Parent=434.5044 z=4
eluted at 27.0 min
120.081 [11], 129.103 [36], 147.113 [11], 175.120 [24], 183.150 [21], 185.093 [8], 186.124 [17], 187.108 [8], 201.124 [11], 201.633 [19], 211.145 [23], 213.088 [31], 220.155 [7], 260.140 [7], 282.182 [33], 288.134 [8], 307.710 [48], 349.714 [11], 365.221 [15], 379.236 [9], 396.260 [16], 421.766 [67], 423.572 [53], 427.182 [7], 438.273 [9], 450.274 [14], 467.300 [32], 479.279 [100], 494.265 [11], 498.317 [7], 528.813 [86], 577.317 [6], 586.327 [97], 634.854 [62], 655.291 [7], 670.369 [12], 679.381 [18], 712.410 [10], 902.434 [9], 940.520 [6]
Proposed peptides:
1. GKPLAPDVDLDVLARR (near certain, 99%)
PTMs: none | Calculated mass: 1733.9788 Da | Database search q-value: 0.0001 | Order taken from the database: G1-K2, P3-L4, V12-L13, A14-R15
Peak identities: 479.279 (y8(2+)); 586.327 (y10(2+)); 528.813 (y9(2+)); 421.766 (y7(2+)); 634.854 (y11(2+)); 423.572 (y11(3+)); 307.710 (y5(2+)); 282.182 (internal-PLA); 467.300 (b5); 213.088 (internal-PD); 175.120 (y1); 211.145 (internal-PL); 183.150 (internal-PL-28); 201.633 (y3(2+)); 679.381 (b7); 186.124 (b2); 396.260 (b4); 365.221 (y6(2+)); 450.274 (b5-17); 670.369 (y12(2+)); 494.265 (internal-PLAPD); 712.410 (y6-17); 379.236 (b4-17); 185.093 (internal-PD-28); 427.182 (internal-PDVD); 498.317 (y4-17); 655.291 (internal-PDVDLD); 940.520 (y8-17); 577.317 (y10-18(2+))

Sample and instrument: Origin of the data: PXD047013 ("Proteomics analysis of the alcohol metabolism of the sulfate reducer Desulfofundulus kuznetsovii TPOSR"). Source organism: Desulfofundulus sp. TPOSR. The study asks which enzymes a newly isolated thermophilic sulfate reducer uses to oxidise methanol, since its methyl transferase operon is incomplete. Cells were grown with sulfate and methanol, ethanol or lactate as electron donor, in medium with or without cobalt and vitamin B12, and whole-cell proteomes were compared by label-free quantification. Sample details: strain: TPOSR (DSM 110707); genome: GCF_011393055.1; material: cells; treatment: lactate (20 mM) as electron donor; time: mid-exponential phase. Protein cleavage by trypsin. Precursors were fragmented using HCD; instrument: Orbitrap Exploris 480.